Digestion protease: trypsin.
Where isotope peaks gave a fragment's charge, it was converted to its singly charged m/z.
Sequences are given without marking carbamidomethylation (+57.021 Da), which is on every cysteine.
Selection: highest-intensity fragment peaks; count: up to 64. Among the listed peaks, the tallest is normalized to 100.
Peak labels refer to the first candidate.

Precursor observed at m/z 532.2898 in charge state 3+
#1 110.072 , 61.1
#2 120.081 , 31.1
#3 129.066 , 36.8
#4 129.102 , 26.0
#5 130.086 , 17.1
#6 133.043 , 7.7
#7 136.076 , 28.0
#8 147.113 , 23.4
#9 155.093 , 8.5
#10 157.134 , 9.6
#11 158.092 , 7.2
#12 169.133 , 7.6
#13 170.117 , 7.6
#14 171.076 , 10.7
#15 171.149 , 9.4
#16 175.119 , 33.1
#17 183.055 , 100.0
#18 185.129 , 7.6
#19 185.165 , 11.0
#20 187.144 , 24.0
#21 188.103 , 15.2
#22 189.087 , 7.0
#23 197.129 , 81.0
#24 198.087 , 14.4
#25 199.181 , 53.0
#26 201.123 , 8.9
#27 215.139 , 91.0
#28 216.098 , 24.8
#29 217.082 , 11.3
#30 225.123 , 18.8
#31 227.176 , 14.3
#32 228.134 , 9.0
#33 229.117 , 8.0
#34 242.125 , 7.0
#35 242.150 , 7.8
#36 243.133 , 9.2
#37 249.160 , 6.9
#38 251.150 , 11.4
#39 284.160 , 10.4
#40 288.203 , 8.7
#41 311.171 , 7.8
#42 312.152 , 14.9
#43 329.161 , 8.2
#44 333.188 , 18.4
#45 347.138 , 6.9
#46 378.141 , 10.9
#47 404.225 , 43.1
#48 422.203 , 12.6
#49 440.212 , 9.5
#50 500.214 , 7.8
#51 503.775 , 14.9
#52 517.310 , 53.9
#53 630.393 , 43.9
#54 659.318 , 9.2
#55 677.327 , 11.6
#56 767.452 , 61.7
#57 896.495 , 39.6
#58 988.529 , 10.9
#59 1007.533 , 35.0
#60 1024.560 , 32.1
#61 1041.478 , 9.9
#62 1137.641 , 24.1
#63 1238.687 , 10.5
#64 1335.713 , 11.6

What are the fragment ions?
y1+ +R at 175.119; y3+ +GT at 333.188; y4+ +A at 404.225; y5+ +L at 517.310; y6+ +L at 630.393; y7+ +H at 767.452; y8+ +E at 896.495; y9+ +Q at 1024.560; y10+ +L at 1137.641; y11+ +T at 1238.687; b2+ +EI at 243.133; y1-NH3+ at 158.092; y9-NH3+ at 1007.533; y9-H2O++ at 503.775; y12-NH3+ at 1335.713; b2-H2O+ at 225.123; b4-H2O+ at 440.212; a2+ at 215.139; internal AG at 129.066; internal LA-CO at 157.134; internal LA at 185.129; internal NT-CO at 188.103; internal NT-H2O at 198.087; internal LL-CO at 199.181; internal NT at 216.098; internal LL at 227.176; internal IN at 228.134; internal LQ at 242.150; internal HL at 251.150; immonium H at 110.072

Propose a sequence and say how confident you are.
EINTLQEHLLAGTR
Confidence in the match: 99%